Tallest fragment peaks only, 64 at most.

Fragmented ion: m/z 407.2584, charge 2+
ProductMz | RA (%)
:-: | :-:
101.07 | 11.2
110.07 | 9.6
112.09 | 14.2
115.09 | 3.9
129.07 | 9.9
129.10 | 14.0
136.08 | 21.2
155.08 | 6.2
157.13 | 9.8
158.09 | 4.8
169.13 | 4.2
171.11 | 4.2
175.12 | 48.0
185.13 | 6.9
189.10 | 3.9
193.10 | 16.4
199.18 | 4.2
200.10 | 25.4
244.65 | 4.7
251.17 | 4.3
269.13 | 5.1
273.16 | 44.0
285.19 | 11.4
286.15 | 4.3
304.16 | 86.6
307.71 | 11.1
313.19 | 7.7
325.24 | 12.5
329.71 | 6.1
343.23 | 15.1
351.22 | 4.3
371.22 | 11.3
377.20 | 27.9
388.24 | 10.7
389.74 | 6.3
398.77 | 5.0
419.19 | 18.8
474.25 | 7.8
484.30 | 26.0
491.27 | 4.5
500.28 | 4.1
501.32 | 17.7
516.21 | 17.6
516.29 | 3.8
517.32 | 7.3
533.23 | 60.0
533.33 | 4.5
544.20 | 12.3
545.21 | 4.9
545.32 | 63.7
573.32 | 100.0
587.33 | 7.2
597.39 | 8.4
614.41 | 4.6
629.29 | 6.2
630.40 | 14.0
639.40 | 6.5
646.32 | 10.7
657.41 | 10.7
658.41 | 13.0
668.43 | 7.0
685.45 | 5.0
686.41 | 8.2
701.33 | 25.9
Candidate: GAAIIGRR (confidence 98%)
Matched intensity: 27% | Bond coverage: 5 of 7 | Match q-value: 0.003 | Organism: Acididesulfobacillus acetoxydans | Observed mass: 812.502 Da | Residues whose order the peaks leave open: G1-A2, G6-R7
Fragment assignments: y1 175.12, y4-NH3 484.30, b3 200.10, y4 501.32, y6 2+ 343.23, imm(R-NH3) 112.09, a4 285.19, y3-NH3 371.22, a2 101.07, y5 2+ 307.71, y3 388.24, b2 129.07, y5-NH3 597.39, b4 313.19, y6-NH3 668.43, b7 639.40, y6 685.45, y1-NH3 158.09, y5 614.41, y4 2+ 251.17

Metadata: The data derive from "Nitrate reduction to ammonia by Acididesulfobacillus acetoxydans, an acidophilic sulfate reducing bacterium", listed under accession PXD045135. The specimen is from Acididesulfobacillus acetoxydans. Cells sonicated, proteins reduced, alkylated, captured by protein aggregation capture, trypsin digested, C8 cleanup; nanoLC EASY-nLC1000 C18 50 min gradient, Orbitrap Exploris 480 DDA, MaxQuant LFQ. Conditions of this sample: strain: DSM 29876; material: cells; medium: anoxic basal medium with glycerol and yeast extract; time: mid-exponential phase; treatment: nitrate as electron acceptor (20 mM nitrate). Cleavage enzyme: trypsin. Run on Orbitrap Exploris 480, fragmented with HCD.